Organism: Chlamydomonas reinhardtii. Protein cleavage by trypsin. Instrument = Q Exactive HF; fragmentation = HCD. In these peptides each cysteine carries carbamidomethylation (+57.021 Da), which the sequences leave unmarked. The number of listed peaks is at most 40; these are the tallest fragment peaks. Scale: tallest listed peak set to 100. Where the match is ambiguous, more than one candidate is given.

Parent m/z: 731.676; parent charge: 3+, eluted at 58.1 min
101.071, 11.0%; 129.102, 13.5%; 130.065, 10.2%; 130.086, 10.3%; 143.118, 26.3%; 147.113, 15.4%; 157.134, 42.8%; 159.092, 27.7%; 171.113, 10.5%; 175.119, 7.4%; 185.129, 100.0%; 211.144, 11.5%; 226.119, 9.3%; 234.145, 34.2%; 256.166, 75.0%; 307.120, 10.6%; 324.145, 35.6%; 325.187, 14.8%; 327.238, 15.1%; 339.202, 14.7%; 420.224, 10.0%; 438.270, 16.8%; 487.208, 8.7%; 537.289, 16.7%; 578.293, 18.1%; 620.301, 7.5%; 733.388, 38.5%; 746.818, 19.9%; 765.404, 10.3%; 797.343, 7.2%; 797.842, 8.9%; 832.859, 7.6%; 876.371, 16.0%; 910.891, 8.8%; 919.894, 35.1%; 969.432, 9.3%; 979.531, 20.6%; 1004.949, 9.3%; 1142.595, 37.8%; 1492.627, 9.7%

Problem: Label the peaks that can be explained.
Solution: y1 147.113, y2 234.145, y3 420.224, y5 578.293, y12 1492.627, y12++ 746.818, y13++ 797.343, y14++ 832.859, y15++ 876.371, y16++ 919.894, y17++ 969.432, y18++ 1004.949, b2 185.129, b3 256.166, y1-H2O 129.102, y1-NH3 130.086, y16-H2O++ 910.891, a2 157.134, AV-CO internal 143.118, AV internal 171.113, Imm-W 159.092, y13++ isotope 797.842

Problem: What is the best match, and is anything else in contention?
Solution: LAAVSSATPCRPCEDGTWSK, probability 0.99

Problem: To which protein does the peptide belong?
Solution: Tyrosine-protein kinase ephrin type A/B receptor-like domain-containing protein (CHLRE_16g650600v5, A8J9H7), residues 1380 to 1399.

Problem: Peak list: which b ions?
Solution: b2 and b3.

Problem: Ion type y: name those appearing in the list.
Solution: y1, y2, y3, y5, y12, y13, y14, y15, y16, y17 and y18.

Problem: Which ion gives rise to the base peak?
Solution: m/z: 185.129 | Ion: b2 | Description: the first 2 residues (LA), charge 1+